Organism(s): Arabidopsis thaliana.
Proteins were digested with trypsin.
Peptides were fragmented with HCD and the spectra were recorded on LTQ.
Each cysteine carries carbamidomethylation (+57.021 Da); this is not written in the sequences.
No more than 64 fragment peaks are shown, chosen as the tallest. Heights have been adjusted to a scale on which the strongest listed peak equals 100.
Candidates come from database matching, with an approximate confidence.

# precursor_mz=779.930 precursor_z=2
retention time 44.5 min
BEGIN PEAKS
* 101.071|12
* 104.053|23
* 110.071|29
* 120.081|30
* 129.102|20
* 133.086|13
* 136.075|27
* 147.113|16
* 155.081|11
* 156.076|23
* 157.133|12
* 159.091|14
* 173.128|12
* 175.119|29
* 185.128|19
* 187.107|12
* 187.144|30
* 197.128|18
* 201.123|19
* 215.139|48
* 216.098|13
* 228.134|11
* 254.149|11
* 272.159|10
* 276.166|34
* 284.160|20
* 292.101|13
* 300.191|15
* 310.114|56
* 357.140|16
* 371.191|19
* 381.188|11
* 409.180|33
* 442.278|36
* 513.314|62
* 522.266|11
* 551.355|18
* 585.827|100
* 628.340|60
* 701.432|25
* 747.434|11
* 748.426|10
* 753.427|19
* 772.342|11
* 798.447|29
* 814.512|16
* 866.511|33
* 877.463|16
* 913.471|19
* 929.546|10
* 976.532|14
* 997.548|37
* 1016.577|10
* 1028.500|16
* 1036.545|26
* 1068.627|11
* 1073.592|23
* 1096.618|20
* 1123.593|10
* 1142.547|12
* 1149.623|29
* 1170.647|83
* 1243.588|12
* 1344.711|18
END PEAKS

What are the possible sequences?
LTSSPGSDITQALLR
Est. probability: 99%

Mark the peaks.
101.071,Q immonium
175.119,y1
187.144,a2
197.128,b2-H2O
215.139,b2
284.160,b3-H2O
357.140,PGSD internal
371.191,b4-H2O
585.827,y11^2+
701.432,y6
814.512,y7
929.546,y8
1016.577,y9
1073.592,y10
1170.647,y11
1344.711,y13
Apparently also in the isolation window: ISGERPIIMVTNDDGIDAPGLR (3+, m/z 780.41): b2 201.123, y4 442.278, y5 513.314, y6 628.340, b7 753.427, y8 798.447, b8 866.511, y9 913.471, b9 997.548, y10 1028.500, b10 1096.618, y11 1142.547, y12 1243.588